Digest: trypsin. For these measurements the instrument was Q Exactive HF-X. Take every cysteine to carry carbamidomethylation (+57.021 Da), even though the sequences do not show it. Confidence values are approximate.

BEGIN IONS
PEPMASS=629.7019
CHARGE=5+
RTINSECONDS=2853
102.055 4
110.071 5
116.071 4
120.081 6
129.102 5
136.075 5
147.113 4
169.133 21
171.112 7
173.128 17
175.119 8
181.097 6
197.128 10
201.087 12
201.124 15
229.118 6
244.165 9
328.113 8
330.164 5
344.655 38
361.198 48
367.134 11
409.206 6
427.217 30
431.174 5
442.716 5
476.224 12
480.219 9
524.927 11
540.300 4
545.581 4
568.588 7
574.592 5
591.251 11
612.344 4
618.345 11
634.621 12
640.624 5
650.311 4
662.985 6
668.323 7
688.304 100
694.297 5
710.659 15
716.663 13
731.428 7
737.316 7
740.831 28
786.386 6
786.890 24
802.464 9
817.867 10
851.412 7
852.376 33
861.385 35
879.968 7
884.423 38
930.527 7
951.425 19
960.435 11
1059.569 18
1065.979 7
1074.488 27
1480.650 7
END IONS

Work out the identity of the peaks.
{"y(1)": 175.119, "y(2)": 361.198, "y(3)": 476.224, "y(4)": 591.251, "y(5)": 688.304, "y(5)^2": 344.655, "y(7)": 884.423, "y(7)^2": 442.716, "b(3)": 367.134, "b(4)": 480.219, "b(6)": 737.316, "b(13)": 1480.650, "b(13)^2": 740.831, "b(15)^2": 817.867, "b(15)^3": 545.581, "b(16)^2": 861.385, "b(16)^3": 574.592, "b(18)^2": 960.435, "b(18)^3": 640.624, "b(20)^2": 1074.488, "b(20)^3": 716.663, "b(16)-18^2": 852.376, "b(18)-18^2": 951.425, "b(20)-17^2": 1065.979, "int PV-28": 169.133, "int PV": 197.128, "int ID": 229.118, "int PDD": 328.113, "int PVPD": 409.206, "int ETPV": 427.217, "int PTIDL": 540.300, "imm(E)": 102.055, "imm(H)": 110.071}

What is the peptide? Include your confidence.
DNHIQETPVHHGDPGSPTIDLPVPDDWR - very strong, 99%
Likely interfering peptide: TVEQAIAELSAK, charge 2, m/z 630.35; its peaks: y(1) 147.113, b(2) 201.124, b(3) 330.164, y(6) 618.345, y(7) 731.428, y(8) 802.464, y(9) 930.527, y(10) 1059.569